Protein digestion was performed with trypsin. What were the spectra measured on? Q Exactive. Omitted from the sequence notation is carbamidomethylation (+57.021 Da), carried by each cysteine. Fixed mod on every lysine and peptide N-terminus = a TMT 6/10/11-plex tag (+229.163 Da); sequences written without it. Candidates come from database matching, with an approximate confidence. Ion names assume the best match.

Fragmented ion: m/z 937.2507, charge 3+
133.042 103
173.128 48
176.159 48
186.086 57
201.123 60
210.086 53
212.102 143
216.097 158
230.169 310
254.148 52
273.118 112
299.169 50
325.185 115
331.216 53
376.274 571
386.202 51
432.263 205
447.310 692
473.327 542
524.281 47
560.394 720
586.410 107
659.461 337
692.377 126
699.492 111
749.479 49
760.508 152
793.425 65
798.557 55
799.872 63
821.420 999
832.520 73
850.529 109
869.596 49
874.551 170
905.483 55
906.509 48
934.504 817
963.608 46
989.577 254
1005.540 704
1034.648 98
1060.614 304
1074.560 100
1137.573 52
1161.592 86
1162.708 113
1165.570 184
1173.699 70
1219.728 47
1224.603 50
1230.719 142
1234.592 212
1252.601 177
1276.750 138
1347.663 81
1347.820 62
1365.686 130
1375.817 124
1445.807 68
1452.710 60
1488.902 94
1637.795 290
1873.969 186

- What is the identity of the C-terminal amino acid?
  K = lysine.

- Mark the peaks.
  376.274 -> y1 +K, 473.327 -> y2 +P, 586.410 -> y3 +L, 699.492 -> y4 +L, 798.557 -> y5 +V, 869.596 -> y6 +A, 749.479 -> b5, 850.529 -> b6 +T, 963.608 -> b7 +I, 1034.648 -> b8 +A, 1162.708 -> b9 +Q, 1219.728 -> b10 +G, 1276.750 -> b11 +G, 1375.817 -> b12 +V, 1488.902 -> b13 +L, 832.520 -> b6-H2O, 1347.820 -> a12, 299.169 -> QAV internal, 325.185 -> LPN internal, 524.281 -> PNIQA internal, 230.169 -> tag ion

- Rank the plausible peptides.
  LLHGVTIAQGGVLPNIQAVLLPK
Confidence in the match: 0.99

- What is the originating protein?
  Histone H2A (NEMVEDRAFT_v1g150398, A7T8N1), residues 96 to 118 (other genes whose proteins hold it: 6).